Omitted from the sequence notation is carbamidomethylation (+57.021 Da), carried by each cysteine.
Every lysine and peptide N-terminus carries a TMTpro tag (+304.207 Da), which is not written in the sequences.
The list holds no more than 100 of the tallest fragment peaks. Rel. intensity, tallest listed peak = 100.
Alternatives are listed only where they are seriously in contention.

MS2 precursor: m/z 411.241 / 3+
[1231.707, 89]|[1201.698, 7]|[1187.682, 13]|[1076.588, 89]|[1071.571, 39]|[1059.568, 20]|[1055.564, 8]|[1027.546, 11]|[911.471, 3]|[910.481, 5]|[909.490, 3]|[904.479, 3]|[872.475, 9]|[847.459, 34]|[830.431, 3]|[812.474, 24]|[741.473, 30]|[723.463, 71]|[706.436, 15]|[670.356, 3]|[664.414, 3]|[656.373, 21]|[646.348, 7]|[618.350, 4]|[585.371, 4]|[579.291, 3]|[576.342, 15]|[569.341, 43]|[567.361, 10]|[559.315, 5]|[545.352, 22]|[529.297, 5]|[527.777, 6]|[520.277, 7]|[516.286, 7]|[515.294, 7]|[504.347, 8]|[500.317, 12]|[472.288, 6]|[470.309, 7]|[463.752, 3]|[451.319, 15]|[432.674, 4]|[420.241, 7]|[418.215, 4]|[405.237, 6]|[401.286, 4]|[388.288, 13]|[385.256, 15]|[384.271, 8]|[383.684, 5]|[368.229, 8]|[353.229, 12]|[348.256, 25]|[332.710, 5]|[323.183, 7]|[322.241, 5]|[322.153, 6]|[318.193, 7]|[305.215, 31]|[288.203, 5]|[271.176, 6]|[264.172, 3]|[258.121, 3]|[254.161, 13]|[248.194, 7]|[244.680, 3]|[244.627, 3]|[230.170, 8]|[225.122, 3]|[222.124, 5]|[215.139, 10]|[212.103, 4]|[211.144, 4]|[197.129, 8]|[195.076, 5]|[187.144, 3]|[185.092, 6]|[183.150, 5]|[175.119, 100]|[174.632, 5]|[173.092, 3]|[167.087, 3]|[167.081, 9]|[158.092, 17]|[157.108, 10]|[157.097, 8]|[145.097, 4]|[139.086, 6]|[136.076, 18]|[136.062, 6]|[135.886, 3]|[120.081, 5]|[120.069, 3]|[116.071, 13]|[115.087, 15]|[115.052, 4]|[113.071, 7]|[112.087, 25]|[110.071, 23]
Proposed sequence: DRSPSPLR
Conf.: 99%
Mods: only the fixed ones
Chemical formula: C46[13C]7H91N15[15N]2O16
Calculated mass: 1230.7005 Da
Share of listed intensity explained: 39%
Observed mass: 1230.701 Da
Order taken from the database: none
Matched peaks: 112.087 immonium R-NH3 | 157.108 y1-H2O | 158.092 y1-NH3 | 175.119 y1 | 271.176 y2-NH3 | 288.203 y2 | 305.215 whole tag | 323.183 b3-H2O(2+) | 368.229 y3-NH3 | 385.256 y3 | 405.237 parent-H2O(3+) | 420.241 b1 | 463.752 b6-H2O(2+) | 472.288 y4 | 529.297 b7(2+) | 559.315 b2-NH3 | 569.341 y5 | 576.342 b2 | 646.348 b3-NH3 | 656.373 y6 | 812.474 y7 | 830.431 b5-NH3 | 847.459 b5 | 1231.707 parent

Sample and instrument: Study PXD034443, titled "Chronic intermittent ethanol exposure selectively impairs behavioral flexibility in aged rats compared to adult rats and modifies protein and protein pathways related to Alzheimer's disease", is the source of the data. Biological source: Rattus norvegicus. The sample was digested using trypsin. The instrument used was Q Exactive HF.